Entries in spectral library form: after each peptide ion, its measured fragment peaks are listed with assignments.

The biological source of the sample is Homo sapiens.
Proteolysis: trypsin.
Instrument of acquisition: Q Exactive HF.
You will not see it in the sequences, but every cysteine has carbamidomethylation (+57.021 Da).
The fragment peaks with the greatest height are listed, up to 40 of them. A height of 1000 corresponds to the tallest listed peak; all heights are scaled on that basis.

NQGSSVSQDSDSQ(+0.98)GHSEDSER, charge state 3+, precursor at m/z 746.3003
832.819	1000 = y15^2+
243.109	701 = b2
997.896	680 = y19^2+
226.082	465 = b2-NH3
722.294	382 = y6
391.193	336 = y3
916.373	310 = y8
882.354	269 = y16^2+
639.795	265
725.271	260 = y13^2+
175.119	230 = y1
925.871	225 = y17^2+
1132.454	198 = y10
631.281	194
823.813	186 = y15-H2O^2+
832.326	180
969.383	180 = y18^2+
1449.543	178 = y13
859.353	177 = y7
667.762	170 = y12^2+
789.303	162 = y14^2+
209.055	161
988.890	159 = y19-H2O^2+
1334.513	146 = y12
780.791	142 = y14-NH3^2+
506.221	140 = y4
300.130	132 = b3
283.103	129 = b3-NH3
738.309	125
1664.640	121 = y15
216.098	121 = SQ internal
702.279	116
729.277	109
225.098	109 = b2-H2O
422.129	105
439.156	105
734.626	101
635.258	101 = y5
1045.415	96 = y9
780.299	94 = y14-H2O^2+
Estimated confidence: 0.99